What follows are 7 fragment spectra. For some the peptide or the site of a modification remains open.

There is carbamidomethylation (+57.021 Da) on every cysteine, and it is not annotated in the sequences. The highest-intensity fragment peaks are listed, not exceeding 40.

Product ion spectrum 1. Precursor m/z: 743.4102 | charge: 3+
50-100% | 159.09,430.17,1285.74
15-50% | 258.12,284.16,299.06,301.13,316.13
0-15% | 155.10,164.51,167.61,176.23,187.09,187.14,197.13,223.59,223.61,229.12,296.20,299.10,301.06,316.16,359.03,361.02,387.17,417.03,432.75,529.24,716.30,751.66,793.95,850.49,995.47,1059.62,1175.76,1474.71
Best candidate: (carb)-AWEVLSTLPEAELTKIKEK
Confidence in the match: 0.35
Not ruled out: none
Neutral mass: 2227.209 Da
What each peak is: 159.09 immonium W, 229.12 internal EV, 301.13 b2, 316.13 internal WE, 430.17 b3, 529.24 b4, 793.95 y14^2, 850.49 y15^2, 1059.62 y9, 1285.74 y11

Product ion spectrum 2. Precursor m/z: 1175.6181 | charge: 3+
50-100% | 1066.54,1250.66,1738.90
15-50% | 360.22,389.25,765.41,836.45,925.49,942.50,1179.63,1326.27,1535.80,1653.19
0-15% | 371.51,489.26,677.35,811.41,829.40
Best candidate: VQGNTIVM(ox)VPSESLNSIGFGNLALTEAYLENVK via the M+1 peak
Confidence in the match: 0.70
Not ruled out: VQGNTIVMVP(ox)SESLNSIGFGNLALTEAYLENVK via the M+1 peak [0.05]; VQGN(deam)TIVM(ox)VPSESLNSIGFGNLALTEAYLENVK [0.05]; VQGNTIVM(ox)VPSESLN(deam)SIGFGNLALTEAYLENVK [0.05]
Neutral mass: 3523.832 Da (M+1 peak)
What each peak is under the best match: 360.22 y3, 489.26 y4, 765.41 y6, 836.45 y7, 1066.54 y9, 1179.63 y10, 1250.66 y11, 1738.90 y16

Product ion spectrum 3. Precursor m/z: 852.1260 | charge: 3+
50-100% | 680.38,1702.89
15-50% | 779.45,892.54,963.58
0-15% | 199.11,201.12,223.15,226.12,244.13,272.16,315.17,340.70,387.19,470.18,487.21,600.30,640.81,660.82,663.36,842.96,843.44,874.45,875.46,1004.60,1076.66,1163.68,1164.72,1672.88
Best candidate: (carb)-SLADGIKFSDKDASIALVPTVAHR
Confidence in the match: 0.90
Not ruled out: none
PTMs: carbamylation on the N-terminus
Error: +0.4 ppm
Intensity explained: 73%
Neutral mass: 2553.356 Da
Residues whose order the peaks leave open: S1-L2, D4-G5, K7-F8, S9-D12, P19-R24
What each peak is: 199.11 internal PT, 201.12 internal SI, 226.12 b2-H2O, 244.13 b2, 272.16 internal ASI, 315.17 b3, 340.70 y6^2, 387.19 internal DASI, 487.21 b5, 600.30 b6, 660.82 b12^2, 663.36 y6-NH3, 680.38 y6, 779.45 y7, 875.46 b8, 892.54 y8, 963.58 y9, 1076.66 y10, 1163.68 y11

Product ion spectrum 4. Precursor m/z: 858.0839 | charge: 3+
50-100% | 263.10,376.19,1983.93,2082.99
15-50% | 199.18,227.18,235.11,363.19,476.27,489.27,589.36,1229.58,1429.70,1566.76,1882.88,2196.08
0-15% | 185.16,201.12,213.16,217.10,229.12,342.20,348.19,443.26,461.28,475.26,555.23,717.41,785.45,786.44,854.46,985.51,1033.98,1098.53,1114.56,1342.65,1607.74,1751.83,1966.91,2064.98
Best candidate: FDILVTMNAHSLDEMHQLISEK via the M+1 peak
Confidence in the match: 0.75
Not ruled out: FDILVTMN(deam)AHSLDEMHQLISEK [0.15]
Neutral mass: 2571.230 Da (M+1 peak)
What each peak is under the best match: 185.16 internal LV-CO, 199.18 internal IL-CO, 201.12 internal VT, 213.16 internal LV, 227.18 internal IL, 229.12 internal DI, 235.11 a2, 263.10 b2, 342.20 internal DIL, 348.19 a3, 363.19 y3, 376.19 b3, 461.28 a4, 476.27 y4, 489.27 b4, 589.36 y5, 717.41 y6, 985.51 y8, 1114.56 y9, 1342.65 y11, 1429.70 y12, 1566.76 y13, 1751.83 y15, 1882.88 y16, 1966.91 y17-NH3, 1983.93 y17, 2064.98 y18-H2O, 2082.99 y18, 2196.08 y19

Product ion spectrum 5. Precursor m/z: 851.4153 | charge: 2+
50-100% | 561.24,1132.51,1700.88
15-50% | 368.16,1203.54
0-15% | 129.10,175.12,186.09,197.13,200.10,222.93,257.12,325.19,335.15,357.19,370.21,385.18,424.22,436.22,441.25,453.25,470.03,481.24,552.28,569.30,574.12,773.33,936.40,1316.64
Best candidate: QAGQLAPVYPDPECR via the M+1 peak
Confidence in the match: 0.90
Not ruled out: none
PTMs: only the fixed ones
Intensity explained: 68%
Neutral mass: 1700.816 Da (M+1 peak)
Residues whose order the peaks leave open: Q1-A2, P7-V8, P10-D11, P12-E13
What each peak is: 175.12 y1, 186.09 internal GQ, 197.13 internal PV, 200.10 b2, 257.12 b3, 335.15 y2, 368.16 b4-NH3, 370.21 internal AGQL, 385.18 b4, 481.24 b5-NH3, 552.28 b6-NH3, 561.24 y4, 569.30 b6, 773.33 y6, 936.40 y7, 1132.51 y9, 1203.54 y10, 1316.64 y11

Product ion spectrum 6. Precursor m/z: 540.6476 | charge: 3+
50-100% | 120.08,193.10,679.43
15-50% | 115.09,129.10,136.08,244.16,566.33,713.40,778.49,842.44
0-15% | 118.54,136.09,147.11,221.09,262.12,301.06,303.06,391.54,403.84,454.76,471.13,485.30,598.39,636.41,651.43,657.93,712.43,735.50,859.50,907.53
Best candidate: (carb)-VLRPGIVEFGSFKK
Confidence in the match: 0.30
Not ruled out: none
Neutral mass: 1618.921 Da
What each peak is: 115.09 a1, 120.08 immonium F, 129.10 y1-H2O, 147.11 y1, 566.33 b5, 651.43 a6, 679.43 b6, 713.40 y6, 778.49 b7, 842.44 y7, 907.53 b8

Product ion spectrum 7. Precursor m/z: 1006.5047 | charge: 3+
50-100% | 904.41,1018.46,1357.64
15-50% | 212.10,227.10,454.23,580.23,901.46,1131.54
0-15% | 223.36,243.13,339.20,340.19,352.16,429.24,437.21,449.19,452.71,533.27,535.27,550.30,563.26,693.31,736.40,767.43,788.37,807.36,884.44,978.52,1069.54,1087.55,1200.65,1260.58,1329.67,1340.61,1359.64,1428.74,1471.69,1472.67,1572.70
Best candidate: FGFPNPQISVLEVTNP(ox)ELNPNIMCNR via the M+1 peak
Confidence in the match: 0.85
Not ruled out: none
PTMs: oxidation on P16
Intensity explained: 70%
Neutral mass: 3016.492 Da (M+1 peak)
Residues whose order the peaks leave open: F1-F3, P4-N5, P6-Q7, S9-V10, T14-P16, C24-R26
What each peak is: 212.10 internal PN, 243.13 internal LE, 339.20 internal PQI, 352.16 b3, 429.24 internal SVLE, 449.19 y3, 452.71 y7^2, 454.23 internal ELNP, 535.27 a5, 550.30 internal PNPQI, 563.26 b5, 580.23 y4, 693.31 y5, 788.37 b7, 807.36 y6, 884.44 b8-NH3, 901.46 b8, 904.41 y7, 1018.46 y8, 1069.54 b10-H2O, 1087.55 b10, 1131.54 y9, 1200.65 b11, 1260.58 y10, 1329.67 b12, 1428.74 b13

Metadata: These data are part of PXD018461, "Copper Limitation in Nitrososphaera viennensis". Source species: Nitrososphaera viennensis EN76. Biomass filtered, bead-beating lysis, TRIzol protein extraction, methanol/acetone wash, in-solution Lys-C/trypsin digestion, desalting; 0.5 µg peptides on EASY-Spray C18, label-free DDA HCD on Q Exactive Plus. Proteins were proteolysed with trypsin. Instrument used: Q Exactive Plus. Fragment m/z values are singly charged equivalents where a charge could be assigned, and as recorded otherwise.